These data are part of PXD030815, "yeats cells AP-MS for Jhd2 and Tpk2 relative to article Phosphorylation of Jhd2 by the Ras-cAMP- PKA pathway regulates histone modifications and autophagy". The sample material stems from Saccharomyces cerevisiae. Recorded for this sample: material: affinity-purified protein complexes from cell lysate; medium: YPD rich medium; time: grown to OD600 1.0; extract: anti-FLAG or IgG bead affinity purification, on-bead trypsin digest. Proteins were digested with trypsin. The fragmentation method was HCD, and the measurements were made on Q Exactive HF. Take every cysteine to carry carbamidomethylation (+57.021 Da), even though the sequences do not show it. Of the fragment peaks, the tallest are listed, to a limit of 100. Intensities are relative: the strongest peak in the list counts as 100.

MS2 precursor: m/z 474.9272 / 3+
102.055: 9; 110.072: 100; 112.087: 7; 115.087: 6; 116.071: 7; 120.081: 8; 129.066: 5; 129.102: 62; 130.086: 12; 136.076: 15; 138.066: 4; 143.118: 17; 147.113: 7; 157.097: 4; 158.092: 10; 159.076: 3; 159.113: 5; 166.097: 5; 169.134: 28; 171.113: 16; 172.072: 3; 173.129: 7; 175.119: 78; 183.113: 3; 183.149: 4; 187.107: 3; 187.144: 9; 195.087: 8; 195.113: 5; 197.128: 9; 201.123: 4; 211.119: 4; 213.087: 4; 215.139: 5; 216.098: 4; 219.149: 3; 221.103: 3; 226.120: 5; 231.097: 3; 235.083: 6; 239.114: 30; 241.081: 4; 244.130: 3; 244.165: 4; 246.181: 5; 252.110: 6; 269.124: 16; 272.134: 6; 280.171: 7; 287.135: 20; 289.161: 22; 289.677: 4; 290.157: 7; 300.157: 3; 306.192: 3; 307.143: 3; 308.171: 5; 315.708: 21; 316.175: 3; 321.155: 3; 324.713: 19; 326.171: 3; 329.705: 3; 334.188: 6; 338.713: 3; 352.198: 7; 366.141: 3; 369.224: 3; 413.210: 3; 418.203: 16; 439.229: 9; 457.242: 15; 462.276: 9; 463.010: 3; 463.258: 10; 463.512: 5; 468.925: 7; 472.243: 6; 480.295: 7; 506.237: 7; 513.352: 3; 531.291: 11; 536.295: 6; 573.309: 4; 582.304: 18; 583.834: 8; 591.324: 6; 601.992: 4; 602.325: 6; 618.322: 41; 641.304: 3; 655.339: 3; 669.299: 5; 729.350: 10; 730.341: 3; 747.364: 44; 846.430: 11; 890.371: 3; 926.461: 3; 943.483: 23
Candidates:
1. HTIKPVESIENR 0.99
Formula: C61H103N19O20
Theoretical neutral mass: 1421.7627 Da
Error: -2.0 ppm
Source protein: Protein SGT1 (SGT1, Q08446)
Organism: Saccharomyces cerevisiae
Measured neutral mass: 1421.760 Da
Stretches of unproven order: H1-T2
Ion assignments: y1 (175.12); y2 (289.16); y3 (418.20); y4 (531.29); y5 (618.32); y6 (747.36); y7 (846.43); y8 (943.48); y8 2+ (472.24); y9 2+ (536.30); b2 (239.11); b3 (352.20); b4 (480.30); b6 2+ (338.71); y1-NH3 (158.09); y2-NH3 (272.13); y6-H2O (729.35); y6-NH3 (730.34); y8-NH3 (926.46); y10-H2O 2+ (583.83); b2-H2O (221.10); b3-H2O (334.19); b4-H2O (462.28); b4-NH3 (463.26); b5-H2O 2+ (280.17); b6-H2O 2+ (329.71); a2 (211.12); p-H2O 3+ (468.93); internal-PV-CO (169.13); internal-SI-CO (173.13); internal-SI-H2O (183.11); internal-TI-CO (187.14); internal-PV (197.13); internal-SI (201.12); internal-TI (215.14); internal-PVE (326.17); imm. E (102.06); imm. H (110.07); imm. R-NH3 (112.09)